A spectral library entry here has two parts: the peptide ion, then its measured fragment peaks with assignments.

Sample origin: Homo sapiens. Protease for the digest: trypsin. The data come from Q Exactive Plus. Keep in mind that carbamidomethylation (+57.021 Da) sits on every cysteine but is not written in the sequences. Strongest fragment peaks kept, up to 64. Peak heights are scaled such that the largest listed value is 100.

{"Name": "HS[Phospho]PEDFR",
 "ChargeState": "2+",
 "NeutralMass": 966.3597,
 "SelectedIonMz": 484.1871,
 "mz_array": [120.081, 129.101, 136.062, 152.065, 158.092, 167.081, 175.119, 179.092, 200.139, 207.087, 225.098, 277.069, 305.064, 305.160, 322.187, 342.130, 427.708, 435.198, 437.214, 548.209, 646.187, 663.308, 732.329, 760.323],
 "intensity_array": [6, 5, 7, 2, 5, 4, 14, 12, 4, 22, 11, 4, 21, 5, 100, 4, 4, 21, 5, 23, 7, 37, 19, 21],
 "assignment": ["immonium F", "", "", "", "y1-NH3", "", "y1", "", "", "b2-H3PO4", "", "a2", "b2", "y2-NH3", "y2", "int PED", "", "precursor-H3PO4 2+", "y3", "b5-H3PO4", "b5", "y5", "y6-H3PO4", ""]}
ID confidence: 0.99